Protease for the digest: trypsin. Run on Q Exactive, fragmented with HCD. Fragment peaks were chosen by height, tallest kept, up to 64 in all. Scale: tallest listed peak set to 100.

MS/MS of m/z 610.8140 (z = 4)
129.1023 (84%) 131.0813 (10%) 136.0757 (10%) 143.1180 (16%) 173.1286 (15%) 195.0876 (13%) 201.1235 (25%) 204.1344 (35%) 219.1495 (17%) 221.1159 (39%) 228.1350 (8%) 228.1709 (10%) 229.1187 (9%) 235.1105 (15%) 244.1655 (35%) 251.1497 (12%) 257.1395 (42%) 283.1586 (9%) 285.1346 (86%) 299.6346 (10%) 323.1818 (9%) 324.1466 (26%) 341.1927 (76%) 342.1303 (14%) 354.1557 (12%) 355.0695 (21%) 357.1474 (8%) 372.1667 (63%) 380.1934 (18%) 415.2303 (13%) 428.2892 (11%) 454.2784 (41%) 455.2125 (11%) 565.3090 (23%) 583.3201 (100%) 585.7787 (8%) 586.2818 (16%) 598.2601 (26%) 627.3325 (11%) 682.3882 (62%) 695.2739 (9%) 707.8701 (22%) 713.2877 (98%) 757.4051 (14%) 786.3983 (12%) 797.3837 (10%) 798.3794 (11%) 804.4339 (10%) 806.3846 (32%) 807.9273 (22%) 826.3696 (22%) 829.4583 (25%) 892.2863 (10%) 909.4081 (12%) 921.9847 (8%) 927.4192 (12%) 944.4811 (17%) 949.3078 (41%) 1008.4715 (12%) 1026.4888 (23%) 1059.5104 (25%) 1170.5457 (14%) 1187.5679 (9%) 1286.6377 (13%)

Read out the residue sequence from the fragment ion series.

Given a precursor m/z of 610.8140 and a charge of 4+, the neutral mass equals 2439.227 Da.

y ions: C-terminus first, starting mass water plus a proton (19.018):
y2 204.1344: +185.1166 = a mass that would fit G + K
y3 341.1927: +137.0583 = H
y4 454.2784: +113.0857 = L/I
y5 583.3201: +129.0417 = E
y6 682.3882: +99.0681 = V
y7 829.4583: +147.0701 = F
y8 944.4811: +115.0228 = D
y9 1059.5104: +115.0293 = D
y10 1187.5679: +128.0575 = Q
y11 1286.6377: +99.0698 = V
Whole peptide (MH+) minus the last y ion: 1153.60 = unidentified residues

b series read N-terminus first; origin at a proton (1.007):
b2 285.1346: +284.1273 = a mass that would fit F + H
b3 372.1667: +87.0321 = S
b5 598.2601: +226.0934 = a mass that would fit E + P
b6 713.2877: +115.0276 = D
b7 826.3696: +113.0819 = L/I
b8 927.4192: +101.0496 = T
b9 1026.4888: +99.0696 = V

Joining the ladders at b 1026.4888 and y 1286.6377: 128.11 = K

From these steps alone: [284.1273]S[226.0934]DLTVKVQDDFVELH[185.1166]. Leu and Ile weigh the same, so both are written L.

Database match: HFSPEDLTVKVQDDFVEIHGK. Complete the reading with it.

HF accounts for the 284.1273 gap (calc. 284.127).
PE accounts for the 226.0934 gap (calc. 226.095).
GK accounts for the 185.1166 gap (calc. 185.116).
The whole peptide comes to 2439.207 Da, against 2439.227 measured.

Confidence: 0.99
Annotation:
  204.1344 y2
  341.1927 y3
  454.2784 y4
  583.3201 y5
  682.3882 y6
  228.1350 y6+++
  829.4583 y7
  415.2303 y7++
  944.4811 y8
  1059.5104 y9
  1187.5679 y10
  1286.6377 y11
  707.8701 y12++
  757.4051 y13++
  807.9273 y14++
  921.9847 y16++
  285.1346 b2
  372.1667 b3
  235.1105 b4++
  598.2601 b5
  299.6346 b5++
  713.2877 b6
  357.1474 b6++
  826.3696 b7
  927.4192 b8
  1026.4888 b9
  627.3325 b11++
  806.3846 b14++
  129.1023 y1-H2O
  323.1818 y3-H2O
  565.3090 y5-H2O
  283.1586 y5-H2O++
  1170.5457 y10-NH3
  585.7787 y10-NH3++
  354.1557 b3-H2O
  695.2739 b6-H2O
  909.4081 b8-H2O
  455.2125 b8-H2O++
  1008.4715 b9-H2O
  797.3837 b14-H2O++
  257.1395 a2
  798.3794 a7
  173.1286 internal TV-CO
  195.0876 internal HG
  201.1235 internal TV
  228.1709 internal VK
  229.1187 internal DL
  251.1497 internal IH
  342.1303 internal PED
  380.1934 internal EIH
  428.2892 internal TVKV